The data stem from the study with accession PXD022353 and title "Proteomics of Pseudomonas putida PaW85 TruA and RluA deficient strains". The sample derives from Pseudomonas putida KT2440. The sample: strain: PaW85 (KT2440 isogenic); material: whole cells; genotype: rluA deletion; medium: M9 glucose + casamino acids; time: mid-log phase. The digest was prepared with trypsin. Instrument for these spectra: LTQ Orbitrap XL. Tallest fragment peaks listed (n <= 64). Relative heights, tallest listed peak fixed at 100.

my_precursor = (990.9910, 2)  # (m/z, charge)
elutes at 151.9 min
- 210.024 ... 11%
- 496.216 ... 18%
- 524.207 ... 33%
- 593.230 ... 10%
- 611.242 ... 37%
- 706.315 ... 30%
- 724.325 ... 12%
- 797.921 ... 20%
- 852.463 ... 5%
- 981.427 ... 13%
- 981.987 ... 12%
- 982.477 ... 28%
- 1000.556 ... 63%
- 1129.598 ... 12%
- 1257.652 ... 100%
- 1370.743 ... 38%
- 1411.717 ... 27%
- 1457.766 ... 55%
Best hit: ADEAHSIGAEPLAGYLNPR (0.90)
Modifications: none
Monoisotopic mass: 1979.9701 Da
Precursor error: -1.3 ppm
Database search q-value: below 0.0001
Source protein: Biotin carboxylase (pycA, Q88C36)
Residues whose order the peaks leave open: A1-A4, G8-A9, P11-R19
Peaks accounted for:
- 210.024 ... 11% ?
- 496.216 ... 18% a5+
- 524.207 ... 33% b5+
- 593.230 ... 10% b6-H2O+
- 611.242 ... 37% b6+
- 706.315 ... 30% b7-H2O+
- 724.325 ... 12% b7+
- 797.921 ... 20% y15++
- 852.463 ... 5% ?
- 981.427 ... 13% b10+
- 981.987 ... 12% precursor-H2O++
- 982.477 ... 28% precursor-NH3++
- 1000.556 ... 63% y9+
- 1129.598 ... 12% y10+
- 1257.652 ... 100% y12+
- 1370.743 ... 38% y13+
- 1411.717 ... 27% ?
- 1457.766 ... 55% y14+